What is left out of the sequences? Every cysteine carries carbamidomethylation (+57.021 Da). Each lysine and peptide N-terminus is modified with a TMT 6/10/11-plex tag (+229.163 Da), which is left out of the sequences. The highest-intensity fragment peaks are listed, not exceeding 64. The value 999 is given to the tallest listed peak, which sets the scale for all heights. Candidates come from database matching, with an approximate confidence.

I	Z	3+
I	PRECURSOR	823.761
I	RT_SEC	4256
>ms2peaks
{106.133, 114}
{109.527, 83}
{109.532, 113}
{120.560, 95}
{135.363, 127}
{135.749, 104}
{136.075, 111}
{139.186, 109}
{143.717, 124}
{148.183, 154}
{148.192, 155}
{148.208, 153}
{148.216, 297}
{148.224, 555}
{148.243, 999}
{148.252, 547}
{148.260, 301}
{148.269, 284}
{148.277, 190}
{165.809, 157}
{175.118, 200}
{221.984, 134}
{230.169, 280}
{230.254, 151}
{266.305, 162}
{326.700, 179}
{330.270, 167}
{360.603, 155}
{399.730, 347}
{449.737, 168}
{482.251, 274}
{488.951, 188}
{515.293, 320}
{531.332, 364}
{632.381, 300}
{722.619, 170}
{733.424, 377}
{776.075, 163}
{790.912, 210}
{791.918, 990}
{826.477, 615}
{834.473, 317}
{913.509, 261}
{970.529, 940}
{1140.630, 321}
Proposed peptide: TTVTTTM(+15.99)SSSSGLGSPTIVGSPR
Match confidence: probable
Calculated monoisotopic mass: 2468.2631 Da; Intensity explained: 34%; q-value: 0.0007; Protein match: MARVEL domain-containing protein (MYADM, A0ABI7YKD4); Residues: 8-30; Measured neutral mass: 2468.261 Da; Residues the ladder does not order: T1-V3, M7-S11, G12-L13, P16-I18, V19-P22
Assigned peaks:
970.529	y10
826.477	y8
733.424	b5
531.332	b3
1140.630	y12
515.293	y5
834.473	b6
632.381	b4
230.169	tag ion
913.509	y9
175.118	y1

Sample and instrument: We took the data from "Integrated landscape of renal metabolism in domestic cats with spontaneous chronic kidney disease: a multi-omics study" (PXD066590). The sample originates from Felis catus. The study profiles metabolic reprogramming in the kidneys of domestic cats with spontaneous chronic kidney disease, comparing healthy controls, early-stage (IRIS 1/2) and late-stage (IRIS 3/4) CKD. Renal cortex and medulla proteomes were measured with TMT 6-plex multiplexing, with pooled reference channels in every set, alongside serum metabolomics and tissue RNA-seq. Conditions of this sample: material: kidney cortex. Peptides were generated by digestion with trypsin. Spectrometer: Orbitrap Fusion Lumos.